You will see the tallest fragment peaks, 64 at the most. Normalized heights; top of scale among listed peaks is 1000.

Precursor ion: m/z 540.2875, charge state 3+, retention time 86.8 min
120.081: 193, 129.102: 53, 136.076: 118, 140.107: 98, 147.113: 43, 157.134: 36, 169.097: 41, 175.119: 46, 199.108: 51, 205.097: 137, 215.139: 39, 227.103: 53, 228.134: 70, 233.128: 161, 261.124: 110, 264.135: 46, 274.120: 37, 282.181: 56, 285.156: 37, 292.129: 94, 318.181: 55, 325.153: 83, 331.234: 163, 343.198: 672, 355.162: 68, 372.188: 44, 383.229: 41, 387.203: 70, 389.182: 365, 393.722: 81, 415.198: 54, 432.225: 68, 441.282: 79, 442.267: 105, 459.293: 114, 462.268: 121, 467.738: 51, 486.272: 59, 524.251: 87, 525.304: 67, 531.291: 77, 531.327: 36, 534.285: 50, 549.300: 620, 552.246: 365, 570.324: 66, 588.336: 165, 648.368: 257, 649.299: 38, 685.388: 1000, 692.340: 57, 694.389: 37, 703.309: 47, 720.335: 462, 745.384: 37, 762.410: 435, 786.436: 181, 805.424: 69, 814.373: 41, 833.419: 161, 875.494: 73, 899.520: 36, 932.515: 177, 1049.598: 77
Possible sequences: {"PYQYPALTPEQK(prop)K": "90%"}
Elemental formula: C76H115N17O22
Precursor error: +0.3 ppm
Intensity explained: 64%
Backbone bonds with an ion: 11 of 12
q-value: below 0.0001
Protein's organism: Homo sapiens
Precursor neutral mass: 1617.841 Da
Order not fixed by the main ion series: P1-Y2
Peak annotations: y1-H2O (129.102) | Y immonium (136.076) | y1 (147.113) | int(PA) (169.097) | int(TP) (199.108) | int(LT) (215.139) | int(PE) (227.103) | a2 (233.128) | b2 (261.124) | int(YQ-CO) (264.135) | int(PAL) (282.181) | int(YQ) (292.129) | y2 (331.234) | y5++ (343.198) | int(PEQ) (355.162) | int(PALT) (383.229) | b3 (389.182) | y6++ (393.722) | y3-H2O (441.282) | y3-NH3 (442.267) | y3 (459.293) | a4 (524.251) | y9-H2O++ (525.304) | parent-H2O+++ (534.285) | b4 (552.246) | y4-H2O (570.324) | y4 (588.336) | b5 (649.299) | y5 (685.388) | a6 (692.340) | b6-NH3 (703.309) | b6 (720.335) | y6 (786.436) | a7 (805.424) | b7 (833.419) | y7 (899.520) | y9-H2O (1049.598)

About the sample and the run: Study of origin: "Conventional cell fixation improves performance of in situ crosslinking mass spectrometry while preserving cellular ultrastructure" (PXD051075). The study's record names Escherichia coli and Homo sapiens. Recorded for this sample: strain: A549; material: cells; treatment: no fixation; dose: 1 mM labeling reagent; time: 30 min labeling; medium: Ham's F-12K with 10% FBS. Protease for the digest: trypsin. Tandem mass spectra were obtained on Orbitrap Eclipse by means of HCD fragmentation.